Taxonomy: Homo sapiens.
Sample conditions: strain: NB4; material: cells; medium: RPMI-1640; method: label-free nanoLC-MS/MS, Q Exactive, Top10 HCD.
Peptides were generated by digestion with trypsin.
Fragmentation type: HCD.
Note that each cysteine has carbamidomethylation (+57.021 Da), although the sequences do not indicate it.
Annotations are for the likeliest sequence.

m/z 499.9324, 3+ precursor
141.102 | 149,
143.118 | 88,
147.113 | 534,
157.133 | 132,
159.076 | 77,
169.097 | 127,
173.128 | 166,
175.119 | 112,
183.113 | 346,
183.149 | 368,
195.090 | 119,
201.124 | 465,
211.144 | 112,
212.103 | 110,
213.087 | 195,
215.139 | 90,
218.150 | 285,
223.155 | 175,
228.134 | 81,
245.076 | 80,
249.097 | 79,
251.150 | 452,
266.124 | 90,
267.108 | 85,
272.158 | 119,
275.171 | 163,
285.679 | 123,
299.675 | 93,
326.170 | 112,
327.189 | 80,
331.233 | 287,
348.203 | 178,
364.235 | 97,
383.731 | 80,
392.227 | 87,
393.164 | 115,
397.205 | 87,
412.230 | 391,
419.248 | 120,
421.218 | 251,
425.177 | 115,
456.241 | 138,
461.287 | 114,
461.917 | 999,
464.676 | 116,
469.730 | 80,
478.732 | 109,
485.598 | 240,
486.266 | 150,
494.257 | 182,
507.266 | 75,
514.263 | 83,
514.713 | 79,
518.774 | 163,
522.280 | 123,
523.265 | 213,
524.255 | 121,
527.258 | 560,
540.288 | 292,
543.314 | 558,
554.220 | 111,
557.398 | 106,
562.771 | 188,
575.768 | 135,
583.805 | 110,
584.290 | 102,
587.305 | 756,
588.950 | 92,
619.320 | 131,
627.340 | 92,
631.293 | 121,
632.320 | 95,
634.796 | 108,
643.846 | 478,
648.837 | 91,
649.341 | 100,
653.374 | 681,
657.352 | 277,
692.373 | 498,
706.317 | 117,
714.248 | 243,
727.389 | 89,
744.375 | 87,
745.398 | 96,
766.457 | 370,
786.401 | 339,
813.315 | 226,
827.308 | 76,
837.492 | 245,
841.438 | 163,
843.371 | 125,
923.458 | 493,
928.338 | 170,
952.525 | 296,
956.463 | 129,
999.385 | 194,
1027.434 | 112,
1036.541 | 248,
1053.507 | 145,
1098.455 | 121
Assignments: 147.113 y1 +K; 218.150 y2 +A; 331.233 y3 +L; 543.314 y5 +PD; 272.158 y5(2+); 657.352 y6 +N; 786.401 y7 +E; 923.458 y8 +H; 1036.541 y9 +L; 518.774 y9(2+); 587.305 y10(2+) +H; 643.846 y11(2+) +L; 692.373 y12(2+) +P; 461.917 y12(3+); 212.103 b2 +(+43.01)-AP; 841.438 b7; 421.218 b7(2+); 201.124 y2-17; 469.730 b8-17(2+); 575.768 b10-17(2+); 494.257 prec-17(3+); 326.170 internal-PDL; 348.203 internal-PLH; 364.235 internal-LHL; 397.205 internal-PDLA; 461.287 internal-PLHL; 727.389 internal-PLHLHE
Peptide call: (+43.01)-APLHLHENPDLAK
Conf.: 0.99
Calculated mass: 1496.7736 Da; Precursor error: +1.2 ppm; Share of listed intensity explained: 41%; Species: Homo sapiens; Stretches of unproven order: P9-D10